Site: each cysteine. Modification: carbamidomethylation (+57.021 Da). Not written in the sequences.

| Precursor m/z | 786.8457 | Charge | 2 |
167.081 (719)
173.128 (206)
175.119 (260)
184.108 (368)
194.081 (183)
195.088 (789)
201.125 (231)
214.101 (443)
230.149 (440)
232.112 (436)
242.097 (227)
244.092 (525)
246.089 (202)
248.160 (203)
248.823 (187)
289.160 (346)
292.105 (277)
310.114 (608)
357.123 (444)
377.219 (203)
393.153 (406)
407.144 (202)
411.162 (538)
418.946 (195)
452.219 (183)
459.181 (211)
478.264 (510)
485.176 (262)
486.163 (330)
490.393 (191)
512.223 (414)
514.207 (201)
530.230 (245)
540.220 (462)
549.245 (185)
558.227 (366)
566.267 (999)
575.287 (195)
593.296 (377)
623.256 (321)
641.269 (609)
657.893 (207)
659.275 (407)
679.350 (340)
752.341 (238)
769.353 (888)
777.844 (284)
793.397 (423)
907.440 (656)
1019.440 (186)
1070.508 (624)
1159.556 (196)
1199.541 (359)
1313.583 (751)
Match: QMNEYNNINYNR
Reliability: very strong, 99%
Runners-up: none close
Modifications: none | Formula: C65H97N21O23S | Monoisotopic mass: 1571.6787 Da | Mass error: -1.2 ppm | Explained intensity: 35% | Cleavages seen: 10 of 11 | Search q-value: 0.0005 | Precursor neutral mass: 1571.677 Da | Order not shown by the fragments: Q1-M2
What each peak is:
mz,ion
175.119,y1
232.112,a2
242.097,b2-H2O
289.160,y2
357.123,b3-NH3
452.219,y3
485.176,b4-H2O
486.163,b4-NH3
549.245,y4-NH3
566.267,y4
679.350,y5
777.844,p-H2O^2
793.397,y6
907.440,y7
1070.508,y8
1199.541,y9
1313.583,y10

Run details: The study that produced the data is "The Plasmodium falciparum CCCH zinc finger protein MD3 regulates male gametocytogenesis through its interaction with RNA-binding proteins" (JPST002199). Experimental condition: organism: Plasmodium falciparum. The digesting enzyme was trypsin. Which fragmentation method? HCD.